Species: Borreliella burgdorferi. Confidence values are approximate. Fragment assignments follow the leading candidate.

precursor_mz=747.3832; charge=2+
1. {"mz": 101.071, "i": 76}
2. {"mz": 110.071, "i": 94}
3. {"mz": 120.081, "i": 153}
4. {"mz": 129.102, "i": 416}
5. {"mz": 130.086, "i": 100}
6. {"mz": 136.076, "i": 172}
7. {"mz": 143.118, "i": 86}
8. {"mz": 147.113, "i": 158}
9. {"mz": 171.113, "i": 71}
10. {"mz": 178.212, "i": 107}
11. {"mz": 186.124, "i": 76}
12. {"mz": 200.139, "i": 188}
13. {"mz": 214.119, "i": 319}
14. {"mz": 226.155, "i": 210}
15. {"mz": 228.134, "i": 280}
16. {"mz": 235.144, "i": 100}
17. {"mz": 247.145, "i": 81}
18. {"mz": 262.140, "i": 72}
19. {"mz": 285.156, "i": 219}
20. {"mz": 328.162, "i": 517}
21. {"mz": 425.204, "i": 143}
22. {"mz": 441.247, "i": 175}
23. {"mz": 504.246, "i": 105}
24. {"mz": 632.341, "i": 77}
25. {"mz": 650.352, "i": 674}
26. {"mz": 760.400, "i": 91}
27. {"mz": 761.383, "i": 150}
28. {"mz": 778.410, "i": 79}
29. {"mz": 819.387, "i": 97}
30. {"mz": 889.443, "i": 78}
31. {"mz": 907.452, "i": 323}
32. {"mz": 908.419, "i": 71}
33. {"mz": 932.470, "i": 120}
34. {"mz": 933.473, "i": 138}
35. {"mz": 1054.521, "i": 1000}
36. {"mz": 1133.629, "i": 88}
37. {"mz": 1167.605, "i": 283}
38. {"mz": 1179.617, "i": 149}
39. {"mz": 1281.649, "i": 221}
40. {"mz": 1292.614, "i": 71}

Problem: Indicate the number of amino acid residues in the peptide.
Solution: Residues: 12.

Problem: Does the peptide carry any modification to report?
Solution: Yes, namely acetylation on the N-terminus.

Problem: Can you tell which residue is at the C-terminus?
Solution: The residue is lysine (K).

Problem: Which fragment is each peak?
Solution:
mz,ion
147.113,y(1)+ +K
262.140,y(2)+ +D
425.204,y(3)+ +Y
650.352,y(5)+ +PK
778.410,y(6)+ +Q
907.452,y(7)+ +E
1054.521,y(8)+ +F
1167.605,y(9)+ +I
1281.649,y(10)+ +N
129.102,y(1)-H2O+
130.086,y(1)-NH3+
632.341,y(5)-H2O+
760.400,y(6)-H2O+
761.383,y(6)-NH3+
889.443,y(7)-H2O+
200.139,internal IN-CO
226.155,internal PK
228.134,internal IN
504.246,internal NIFE
101.071,Q immonium
120.081,F immonium
136.076,Y immonium

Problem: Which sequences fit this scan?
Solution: (ac)-GINIFEQPKYDK
P(correct): 99%